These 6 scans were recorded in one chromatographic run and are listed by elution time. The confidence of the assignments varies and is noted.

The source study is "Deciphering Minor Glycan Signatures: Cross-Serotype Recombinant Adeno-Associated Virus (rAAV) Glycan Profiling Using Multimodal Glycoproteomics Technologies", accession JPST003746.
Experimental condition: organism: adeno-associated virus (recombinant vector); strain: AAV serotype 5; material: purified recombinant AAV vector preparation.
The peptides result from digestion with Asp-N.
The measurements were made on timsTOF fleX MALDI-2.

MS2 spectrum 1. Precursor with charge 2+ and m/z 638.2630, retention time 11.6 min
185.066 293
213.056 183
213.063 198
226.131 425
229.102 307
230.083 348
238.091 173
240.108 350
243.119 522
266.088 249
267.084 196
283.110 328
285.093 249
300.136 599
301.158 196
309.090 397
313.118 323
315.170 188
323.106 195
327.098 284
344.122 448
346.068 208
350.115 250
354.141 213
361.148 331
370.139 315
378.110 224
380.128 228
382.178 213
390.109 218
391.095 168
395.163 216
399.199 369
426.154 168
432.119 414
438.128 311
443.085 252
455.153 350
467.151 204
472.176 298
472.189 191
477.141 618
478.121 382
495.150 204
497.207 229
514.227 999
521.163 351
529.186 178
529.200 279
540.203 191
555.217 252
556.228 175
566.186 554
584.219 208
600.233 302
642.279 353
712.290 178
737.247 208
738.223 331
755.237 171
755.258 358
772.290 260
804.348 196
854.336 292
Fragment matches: {"327.098": "b3-NH3", "344.122": "b3", "455.153": "b4-NH3", "472.176": "b4", "529.200": "b5", "600.233": "b6", "755.258": "b8-NH3", "772.290": "b8", "804.348": "y10", "854.336": "b9-NH3"}
Putative IDs:
* DNNQGADGVGNASG: 90%

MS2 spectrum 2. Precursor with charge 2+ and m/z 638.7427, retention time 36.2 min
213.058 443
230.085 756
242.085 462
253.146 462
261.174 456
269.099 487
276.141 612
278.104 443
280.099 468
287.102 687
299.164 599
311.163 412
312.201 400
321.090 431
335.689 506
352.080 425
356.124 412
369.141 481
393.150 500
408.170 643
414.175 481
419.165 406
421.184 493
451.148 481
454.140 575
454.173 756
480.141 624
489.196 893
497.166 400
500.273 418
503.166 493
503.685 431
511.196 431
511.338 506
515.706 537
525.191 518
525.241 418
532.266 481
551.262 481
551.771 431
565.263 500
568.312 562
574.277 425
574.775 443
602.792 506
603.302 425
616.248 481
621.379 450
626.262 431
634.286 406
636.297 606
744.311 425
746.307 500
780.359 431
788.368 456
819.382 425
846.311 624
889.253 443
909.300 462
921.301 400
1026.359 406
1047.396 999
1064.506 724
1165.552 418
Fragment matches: {"287.102": "b3", "356.124": "b4-H2O", "909.300": "b9-NH3", "1047.396": "y11"}
Putative IDs:
* DNGSGM[+15.9949]C[+45.9877]KAGFAG: 60%

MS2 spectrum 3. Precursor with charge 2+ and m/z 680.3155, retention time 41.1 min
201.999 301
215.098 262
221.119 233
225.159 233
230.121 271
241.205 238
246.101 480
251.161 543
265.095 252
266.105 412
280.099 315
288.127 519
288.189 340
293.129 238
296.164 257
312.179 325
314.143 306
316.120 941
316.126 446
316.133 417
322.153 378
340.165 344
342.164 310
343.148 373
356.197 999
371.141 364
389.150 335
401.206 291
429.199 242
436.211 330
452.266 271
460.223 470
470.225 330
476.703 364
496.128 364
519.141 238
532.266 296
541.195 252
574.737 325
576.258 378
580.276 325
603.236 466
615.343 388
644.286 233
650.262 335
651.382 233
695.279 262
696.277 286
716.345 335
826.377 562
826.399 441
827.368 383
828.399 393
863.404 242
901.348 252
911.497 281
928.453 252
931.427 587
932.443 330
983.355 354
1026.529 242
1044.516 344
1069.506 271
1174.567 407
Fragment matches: {"316.120": "b3", "356.197": "y3", "401.206": "a4", "429.199": "b4", "460.223": "int. LSQM", "644.286": "b6", "716.345": "y6", "826.377": "y7-H2O", "827.368": "y7-NH3", "931.427": "y8", "1044.516": "y9"}
Putative IDs:
* DAELSQMQTHIS: 90%

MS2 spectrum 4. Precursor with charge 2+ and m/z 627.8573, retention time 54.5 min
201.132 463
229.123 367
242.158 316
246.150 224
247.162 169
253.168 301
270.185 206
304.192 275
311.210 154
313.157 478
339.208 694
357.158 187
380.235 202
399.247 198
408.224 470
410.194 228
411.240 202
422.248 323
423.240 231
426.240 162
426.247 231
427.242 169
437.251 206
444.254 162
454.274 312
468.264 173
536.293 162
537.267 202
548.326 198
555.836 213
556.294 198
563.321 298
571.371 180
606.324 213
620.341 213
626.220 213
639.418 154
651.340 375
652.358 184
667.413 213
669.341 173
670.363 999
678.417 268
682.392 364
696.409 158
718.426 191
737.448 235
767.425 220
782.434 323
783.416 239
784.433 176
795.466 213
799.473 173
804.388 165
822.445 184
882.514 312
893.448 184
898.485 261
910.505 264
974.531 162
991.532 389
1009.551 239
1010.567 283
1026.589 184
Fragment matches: {"339.208": "b3-H2O", "426.240": "b4-H2O", "444.254": "b4", "651.340": "b7-H2O", "669.341": "b7", "782.434": "b8", "898.485": "y9", "910.505": "b9", "991.532": "b10-H2O", "1009.551": "b10", "1026.589": "y10"}
Putative IDs:
* DLKSPAGLQVLN: 99%

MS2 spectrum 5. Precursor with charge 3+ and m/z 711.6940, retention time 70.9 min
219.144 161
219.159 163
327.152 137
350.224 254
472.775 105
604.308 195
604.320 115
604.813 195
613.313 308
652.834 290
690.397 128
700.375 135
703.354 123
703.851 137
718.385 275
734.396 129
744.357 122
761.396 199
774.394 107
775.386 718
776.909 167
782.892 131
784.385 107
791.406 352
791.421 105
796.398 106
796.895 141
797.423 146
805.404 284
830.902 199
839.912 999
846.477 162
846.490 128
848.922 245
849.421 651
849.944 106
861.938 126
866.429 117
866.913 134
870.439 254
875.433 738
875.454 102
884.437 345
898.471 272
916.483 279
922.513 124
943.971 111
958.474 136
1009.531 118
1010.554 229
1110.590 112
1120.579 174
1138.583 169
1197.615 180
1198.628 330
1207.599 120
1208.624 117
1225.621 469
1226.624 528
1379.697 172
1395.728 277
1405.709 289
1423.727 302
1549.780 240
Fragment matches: {"604.308": "b10-H2O²⁺", "604.813": "b10-H2O²⁺ 13C", "613.313": "b10²⁺", "652.834": "b11-H2O²⁺", "703.354": "b12-H2O²⁺", "703.851": "b12-NH3²⁺", "718.385": "int. PRIYTS", "744.357": "b6-NH3", "761.396": "b6", "796.398": "b13-H2O²⁺", "796.895": "b13-NH3²⁺", "805.404": "b13²⁺", "839.912": "b14-H2O²⁺", "848.922": "b14²⁺", "875.433": "b15-H2O²⁺", "884.437": "b15²⁺", "1009.531": "y17²⁺", "1110.590": "a9", "1120.579": "b9-H2O", "1138.583": "b9", "1207.599": "b10-H2O", "1225.621": "b10", "1226.624": "b10 13C", "1395.728": "a12", "1405.709": "b12-H2O", "1423.727": "b12"}
Putative IDs:
* DTYKPRIYTSPTWSAFVT: 90%

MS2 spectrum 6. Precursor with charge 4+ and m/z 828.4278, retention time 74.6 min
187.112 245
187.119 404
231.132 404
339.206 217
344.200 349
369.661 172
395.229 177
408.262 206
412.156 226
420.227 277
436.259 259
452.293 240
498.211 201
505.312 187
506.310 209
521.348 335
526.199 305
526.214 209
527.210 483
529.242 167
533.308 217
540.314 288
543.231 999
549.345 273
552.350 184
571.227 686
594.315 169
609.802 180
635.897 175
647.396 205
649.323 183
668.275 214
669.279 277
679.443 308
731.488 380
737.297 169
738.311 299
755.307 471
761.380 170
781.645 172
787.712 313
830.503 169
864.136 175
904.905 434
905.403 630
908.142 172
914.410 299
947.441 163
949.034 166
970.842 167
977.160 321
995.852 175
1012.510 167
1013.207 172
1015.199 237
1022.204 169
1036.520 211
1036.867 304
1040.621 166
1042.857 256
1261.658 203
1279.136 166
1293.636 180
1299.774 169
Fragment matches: {"543.231": "a5", "571.227": "b5", "668.275": "b6", "737.297": "b7-H2O", "755.307": "b7", "904.905": "b17-H2O²⁺", "905.403": "b17-NH3²⁺", "947.441": "b9-H2O", "949.034": "y17²⁺"}
Putative IDs:
* DGNFHPSPLMGGFGM[Oxidation]KHPPPQILIKNTPVPA: 30%
* DGNFHPSPLM[Oxidation]GGFGMKHPPPQILIKNTPVPA: 25%